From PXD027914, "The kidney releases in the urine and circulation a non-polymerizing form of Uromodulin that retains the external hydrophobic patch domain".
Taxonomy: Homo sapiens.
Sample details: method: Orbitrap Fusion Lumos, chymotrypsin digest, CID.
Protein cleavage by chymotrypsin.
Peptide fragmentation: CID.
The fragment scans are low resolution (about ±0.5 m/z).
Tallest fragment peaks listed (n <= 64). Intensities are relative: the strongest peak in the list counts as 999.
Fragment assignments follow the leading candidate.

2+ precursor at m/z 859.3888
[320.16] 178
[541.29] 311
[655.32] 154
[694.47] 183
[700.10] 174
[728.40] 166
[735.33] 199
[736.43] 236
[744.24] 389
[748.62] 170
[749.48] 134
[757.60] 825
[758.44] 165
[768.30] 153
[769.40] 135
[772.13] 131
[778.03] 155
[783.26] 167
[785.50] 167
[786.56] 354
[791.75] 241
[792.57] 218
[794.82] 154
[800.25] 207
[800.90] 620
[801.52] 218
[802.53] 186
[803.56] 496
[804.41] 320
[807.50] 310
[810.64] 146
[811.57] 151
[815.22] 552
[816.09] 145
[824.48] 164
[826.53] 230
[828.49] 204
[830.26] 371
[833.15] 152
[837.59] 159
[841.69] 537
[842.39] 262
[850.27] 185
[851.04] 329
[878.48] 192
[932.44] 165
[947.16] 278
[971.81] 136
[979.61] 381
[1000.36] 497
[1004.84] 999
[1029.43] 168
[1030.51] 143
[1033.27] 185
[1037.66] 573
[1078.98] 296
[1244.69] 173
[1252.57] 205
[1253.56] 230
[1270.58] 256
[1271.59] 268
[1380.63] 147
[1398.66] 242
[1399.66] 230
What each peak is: 757.60 b13^2, 803.56 y6, 786.56 b7, 804.41 y6 iso1, 541.29 b5-NH3, 1270.58 b11, 1398.66 b12, 1253.56 b11-NH3, 1399.66 b12 iso1, 1252.57 b11-H2O, 850.27 prec-H2O^2, 320.16 y2, 700.10 b12^2, 1029.43 b9, 785.50 y6-H2O, 932.44 y7, 655.32 b6-H2O, 768.30 b7-H2O, 1380.63 b12-H2O
Peptide call: EEANNDLENKIQDW
How sure: 99%
Chemical formula: C72H108N20O29; Monoisotopic mass: 1716.7591 Da; Precursor error: +2.3 ppm; Explained intensity: 29%; Backbone bonds with an ion: 6 of 13; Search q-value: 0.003; Source protein: Keratin, type I cytoskeletal 9 (KRT9, P35527); Position in protein: 175-188; Organism: Homo sapiens; Neutral mass: 1716.763 Da